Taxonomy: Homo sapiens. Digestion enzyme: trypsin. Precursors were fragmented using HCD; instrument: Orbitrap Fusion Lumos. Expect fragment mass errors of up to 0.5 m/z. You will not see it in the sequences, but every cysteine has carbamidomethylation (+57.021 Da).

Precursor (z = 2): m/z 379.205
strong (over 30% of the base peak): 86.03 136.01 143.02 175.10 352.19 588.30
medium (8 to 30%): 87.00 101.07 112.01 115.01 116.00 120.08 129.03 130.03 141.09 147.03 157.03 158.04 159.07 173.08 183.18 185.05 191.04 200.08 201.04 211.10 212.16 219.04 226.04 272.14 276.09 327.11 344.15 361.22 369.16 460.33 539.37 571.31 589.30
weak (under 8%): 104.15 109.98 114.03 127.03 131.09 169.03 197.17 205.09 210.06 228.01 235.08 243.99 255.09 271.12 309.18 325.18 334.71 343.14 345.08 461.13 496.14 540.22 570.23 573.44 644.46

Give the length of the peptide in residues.
A total of 7 residues.

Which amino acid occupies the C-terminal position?
R (arginine).

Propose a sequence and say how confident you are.
SMGLPPR [95%]

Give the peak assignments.
y1 at 175.10, y2 at 272.14, y3 at 369.16, y5 at 539.37, b2 at 219.04, b3 at 276.09, y1-NH3 at 158.04, y2-NH3 at 255.09, y3-NH3 at 352.19, a2 at 191.04, immonium L/I at 86.03, immonium M at 104.15, y5+i at 540.22

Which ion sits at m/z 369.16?
The ion at m/z 369.16 is y3, corresponding to the last 3 residues (PPR), charge 1+.

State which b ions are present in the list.
b2 and b3.

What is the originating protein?
Activity-dependent neuroprotector homeobox protein (ADNP, Q9H2P0), residues 280 to 286.

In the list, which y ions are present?
y1, y2, y3 and y5.